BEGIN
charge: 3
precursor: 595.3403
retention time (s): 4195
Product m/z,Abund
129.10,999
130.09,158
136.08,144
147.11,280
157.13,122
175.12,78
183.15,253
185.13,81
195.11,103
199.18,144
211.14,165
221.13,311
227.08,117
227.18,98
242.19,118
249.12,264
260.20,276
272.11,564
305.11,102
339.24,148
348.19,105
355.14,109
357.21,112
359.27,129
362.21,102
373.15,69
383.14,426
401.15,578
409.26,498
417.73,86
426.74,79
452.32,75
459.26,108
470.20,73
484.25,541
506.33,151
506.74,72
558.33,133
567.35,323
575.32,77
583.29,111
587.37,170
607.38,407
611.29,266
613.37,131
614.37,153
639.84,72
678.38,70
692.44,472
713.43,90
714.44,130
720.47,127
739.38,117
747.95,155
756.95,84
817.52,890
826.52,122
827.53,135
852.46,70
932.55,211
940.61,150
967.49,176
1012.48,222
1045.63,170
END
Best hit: C(pyrocam)KEPLKLDPLTFVLK
Est. probability: 75%
Alternatives: another sequence or form - 25%
Ion assignments: y1-18 = 129.10 | y1-17 = 130.09 | y1 = 147.11 | int PL-28 = 183.15 | int PL = 211.14 | int TF-28 = 221.13 | y2-18 = 242.19 | int TF = 249.12 | y2 = 260.20 | b2 = 272.11 | int PLK = 339.24 | int TFV = 348.19 | int KLD = 357.21 | y3 = 359.27 | int LTF = 362.21 | a3 = 373.15 | b3-18 = 383.14 | b3 = 401.15 | y7^2 = 409.26 | b7-18^2 = 417.73 | b7^2 = 426.74 | int PLKL = 452.32 | int PLTF = 459.26 | b8^2 = 484.25 | y4 = 506.33 | int PLTFV = 558.33 | int PLKLD = 567.35 | a5 = 583.29 | y10^2 = 587.37 | y5 = 607.38 | b5 = 611.29 | b11^2 = 639.84 | y12^2 = 692.44 | y6 = 720.47 | b6 = 739.38 | y13-18^2 = 747.95 | y13^2 = 756.95 | y7 = 817.52 | b7 = 852.46 | y8 = 932.55 | b8 = 967.49 | y9 = 1045.63

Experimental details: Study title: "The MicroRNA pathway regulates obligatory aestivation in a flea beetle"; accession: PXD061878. Organism of origin: Psylliodes chrysocephalus. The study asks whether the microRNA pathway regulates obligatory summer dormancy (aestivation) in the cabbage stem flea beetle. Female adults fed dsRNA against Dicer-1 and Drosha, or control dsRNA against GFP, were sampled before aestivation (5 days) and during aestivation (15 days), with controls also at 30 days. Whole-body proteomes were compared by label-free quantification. Sample details: material: whole body, adult females (pool of 4). Proteolytic enzyme: trypsin. Data were collected with HCD fragmentation on Q Exactive.